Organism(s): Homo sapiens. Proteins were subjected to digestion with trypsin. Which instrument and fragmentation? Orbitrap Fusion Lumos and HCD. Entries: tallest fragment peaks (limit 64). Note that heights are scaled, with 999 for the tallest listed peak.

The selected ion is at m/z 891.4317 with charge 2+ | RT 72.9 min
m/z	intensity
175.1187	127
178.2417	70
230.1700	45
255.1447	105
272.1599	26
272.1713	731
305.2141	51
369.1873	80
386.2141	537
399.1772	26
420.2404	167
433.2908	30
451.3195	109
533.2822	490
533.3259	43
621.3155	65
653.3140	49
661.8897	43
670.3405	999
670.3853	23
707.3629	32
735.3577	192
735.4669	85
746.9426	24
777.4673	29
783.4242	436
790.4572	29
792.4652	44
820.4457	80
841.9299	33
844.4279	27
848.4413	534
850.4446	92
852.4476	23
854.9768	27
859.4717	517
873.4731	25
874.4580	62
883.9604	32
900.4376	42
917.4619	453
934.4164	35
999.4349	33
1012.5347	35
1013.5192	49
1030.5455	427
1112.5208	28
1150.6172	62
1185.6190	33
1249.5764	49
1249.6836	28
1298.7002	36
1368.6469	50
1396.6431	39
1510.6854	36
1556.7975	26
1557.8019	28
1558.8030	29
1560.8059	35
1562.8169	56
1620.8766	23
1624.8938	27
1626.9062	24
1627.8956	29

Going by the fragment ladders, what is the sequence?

The precursor ion at m/z 891.4317 carries charge 2+, so its neutral mass is 1780.849 Da.

y series from the C-terminal end, starting value H2O + H+ (19.018):
y1 175.1187: +156.1009 = R
y2 272.1713: +97.0526 = P
y3 386.2141: +114.0428 = N
y4 533.2822: +147.0681 = F
y5 670.3405: +137.0583 = H
y6 783.4242: +113.0837 = L/I
y7 934.4164: +150.9922 = C(+47.98)
Delta (MH+ - last y): 847.44 = an unread stretch

Stepping through the b ions from the N-terminus, beginning from a proton (1.007):
b1 420.2404: +419.2331 = D with the terminal +304.21
b3 621.3155: +201.0751 = a gap consistent with N + S
b4 735.3577: +114.0422 = N
b5 848.4413: +113.0836 = L/I
b6 999.4349: +150.9936 = C(+47.98)
b7 1112.5208: +113.0859 = L/I
b8 1249.5764: +137.0556 = H
b9 1396.6431: +147.0667 = F
b10 1510.6854: +114.0423 = N
Gap from the last b ion to MH+ - H2O: 253.16 = a gap consistent with P + R

That gives [TMTpro]-D[gap 201.0751]NLC[Trioxidation]LHFNPR; these steps do not settle the rest. Any L could be I.

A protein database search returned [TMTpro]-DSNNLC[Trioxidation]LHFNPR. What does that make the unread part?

SN weighs 201.075, for the gap of 201.0751.
The whole peptide comes to 1780.849 Da, against 1780.849 measured.

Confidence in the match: 90%
Ion assignments:
ion	m/z
y1	175.1187
y2-NH3	255.1447
y2	272.1713
tag ion	305.2141
y3-NH3	369.1873
y3	386.2141
internal HFN	399.1772
b1	420.2404
y4	533.2822
b3	621.3155
y5-NH3	653.3140
y5	670.3405
a4	707.3629
b4	735.3577
y6	783.4242
a5	820.4457
b5	848.4413
y7	934.4164
b6	999.4349
b7	1112.5208
b8	1249.5764
a9	1368.6469
b9	1396.6431
b10	1510.6854